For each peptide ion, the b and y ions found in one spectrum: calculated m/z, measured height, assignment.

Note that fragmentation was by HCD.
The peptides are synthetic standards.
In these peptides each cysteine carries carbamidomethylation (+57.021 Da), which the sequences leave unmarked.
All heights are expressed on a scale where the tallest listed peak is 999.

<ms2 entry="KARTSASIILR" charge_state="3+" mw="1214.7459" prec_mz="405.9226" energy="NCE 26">
<peaks>
  <p mz="175.12" intensity="130" assignment="y1"/>
  <p mz="201.15" intensity="60" assignment="y3(2+)"/>
  <p mz="257.69" intensity="70" assignment="y4(2+)"/>
  <p mz="272.66" intensity="10" assignment="b5(2+)"/>
  <p mz="288.20" intensity="310" assignment="y2"/>
  <p mz="301.21" intensity="20" assignment="y5(2+)"/>
  <p mz="308.18" intensity="80" assignment="b6(2+)"/>
  <p mz="351.70" intensity="140" assignment="b7(2+)"/>
  <p mz="401.29" intensity="999" assignment="y3"/>
  <p mz="408.24" intensity="130" assignment="b8(2+)"/>
  <p mz="464.78" intensity="30" assignment="b9(2+)"/>
  <p mz="508.81" intensity="110" assignment="y9(2+)"/>
  <p mz="514.37" intensity="260" assignment="y4"/>
  <p mz="544.33" intensity="999" assignment="y10(2+)"/>
  <p mz="601.40" intensity="300" assignment="y5"/>
  <p mz="615.36" intensity="70" assignment="b6"/>
  <p mz="672.44" intensity="50" assignment="y6"/>
  <p mz="702.39" intensity="120" assignment="b7"/>
  <p mz="759.47" intensity="20" assignment="y7"/>
  <p mz="815.47" intensity="80" assignment="b8"/>
  <p mz="928.56" intensity="10" assignment="b9"/>
</peaks>
</ms2>

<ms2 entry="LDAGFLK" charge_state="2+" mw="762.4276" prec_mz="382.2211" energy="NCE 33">
<peaks>
  <p mz="147.11" intensity="470" assignment="y1"/>
  <p mz="229.12" intensity="350" assignment="b2"/>
  <p mz="260.20" intensity="779" assignment="y2"/>
  <p mz="300.16" intensity="10" assignment="b3"/>
  <p mz="357.18" intensity="20" assignment="b4"/>
  <p mz="407.27" intensity="190" assignment="y3"/>
  <p mz="464.29" intensity="350" assignment="y4"/>
  <p mz="504.25" intensity="70" assignment="b5"/>
  <p mz="535.32" intensity="759" assignment="y5"/>
  <p mz="650.35" intensity="999" assignment="y6"/>
</peaks>
</ms2>

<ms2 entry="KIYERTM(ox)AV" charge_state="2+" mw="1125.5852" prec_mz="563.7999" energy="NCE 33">
<peaks>
  <p mz="118.09" intensity="20" assignment="y1"/>
  <p mz="189.12" intensity="30" assignment="y2"/>
  <p mz="242.19" intensity="90" assignment="b2"/>
  <p mz="405.25" intensity="10" assignment="b3"/>
  <p mz="469.74" intensity="40" assignment="b7(2+)"/>
  <p mz="505.26" intensity="40" assignment="b8(2+)"/>
  <p mz="593.31" intensity="50" assignment="y5"/>
  <p mz="690.39" intensity="10" assignment="b5"/>
  <p mz="722.35" intensity="140" assignment="y6"/>
  <p mz="885.41" intensity="999" assignment="y7"/>
  <p mz="938.48" intensity="20" assignment="b7"/>
  <p mz="998.50" intensity="400" assignment="y8"/>
</peaks>
</ms2>

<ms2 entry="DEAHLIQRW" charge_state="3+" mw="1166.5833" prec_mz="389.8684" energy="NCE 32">
<peaks>
  <p mz="205.10" intensity="110" assignment="y1"/>
  <p mz="245.08" intensity="80" assignment="b2"/>
  <p mz="361.20" intensity="220" assignment="y2"/>
  <p mz="426.75" intensity="280" assignment="y6(2+)"/>
  <p mz="453.17" intensity="100" assignment="b4"/>
  <p mz="462.26" intensity="90" assignment="y7(2+)"/>
  <p mz="489.26" intensity="819" assignment="y3"/>
  <p mz="566.26" intensity="40" assignment="b5"/>
  <p mz="602.34" intensity="749" assignment="y4"/>
  <p mz="715.42" intensity="999" assignment="y5"/>
  <p mz="852.48" intensity="40" assignment="y6"/>
</peaks>
</ms2>

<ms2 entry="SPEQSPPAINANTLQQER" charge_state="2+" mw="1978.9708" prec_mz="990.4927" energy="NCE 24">
<peaks>
  <p mz="175.12" intensity="30" assignment="y1"/>
  <p mz="185.09" intensity="30" assignment="b2"/>
  <p mz="304.16" intensity="20" assignment="y2"/>
  <p mz="314.13" intensity="40" assignment="b3"/>
  <p mz="432.22" intensity="50" assignment="y3"/>
  <p mz="442.19" intensity="130" assignment="b4"/>
  <p mz="529.23" intensity="410" assignment="b5"/>
  <p mz="560.28" intensity="60" assignment="y4"/>
  <p mz="626.28" intensity="30" assignment="b6"/>
  <p mz="673.36" intensity="30" assignment="y5"/>
  <p mz="726.38" intensity="999" assignment="y13(2+)"/>
  <p mz="769.90" intensity="120" assignment="y14(2+)"/>
  <p mz="774.41" intensity="30" assignment="y6"/>
  <p mz="794.37" intensity="40" assignment="b8"/>
  <p mz="833.93" intensity="70" assignment="y15(2+)"/>
  <p mz="888.45" intensity="50" assignment="y7"/>
  <p mz="898.45" intensity="50" assignment="y16(2+)"/>
  <p mz="907.45" intensity="140" assignment="b9"/>
  <p mz="946.98" intensity="50" assignment="y17(2+)"/>
  <p mz="959.49" intensity="60" assignment="y8"/>
  <p mz="1021.49" intensity="30" assignment="b10"/>
  <p mz="1073.53" intensity="240" assignment="y9"/>
  <p mz="1092.53" intensity="20" assignment="b11"/>
  <p mz="1186.62" intensity="80" assignment="y10"/>
  <p mz="1206.57" intensity="10" assignment="b12"/>
  <p mz="1257.65" intensity="20" assignment="y11"/>
  <p mz="1307.62" intensity="10" assignment="b13"/>
  <p mz="1354.71" intensity="130" assignment="y12"/>
  <p mz="1420.71" intensity="20" assignment="b14"/>
  <p mz="1451.76" intensity="609" assignment="y13"/>
  <p mz="1538.79" intensity="160" assignment="y14"/>
  <p mz="1548.77" intensity="20" assignment="b15"/>
  <p mz="1666.85" intensity="10" assignment="y15"/>
  <p mz="1795.89" intensity="10" assignment="y16"/>
  <p mz="1805.87" intensity="10" assignment="b17"/>
</peaks>
</ms2>

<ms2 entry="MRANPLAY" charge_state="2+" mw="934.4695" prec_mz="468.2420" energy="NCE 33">
<peaks>
  <p mz="182.08" intensity="450" assignment="y1"/>
  <p mz="237.12" intensity="40" assignment="b4(2+)"/>
  <p mz="253.12" intensity="130" assignment="y2"/>
  <p mz="285.64" intensity="140" assignment="b5(2+)"/>
  <p mz="288.15" intensity="10" assignment="b2"/>
  <p mz="342.19" intensity="20" assignment="b6(2+)"/>
  <p mz="359.19" intensity="10" assignment="b3"/>
  <p mz="377.71" intensity="10" assignment="b7(2+)"/>
  <p mz="473.23" intensity="999" assignment="b4"/>
  <p mz="570.28" intensity="40" assignment="b5"/>
  <p mz="683.37" intensity="260" assignment="b6"/>
  <p mz="754.40" intensity="220" assignment="b7"/>
</peaks>
</ms2>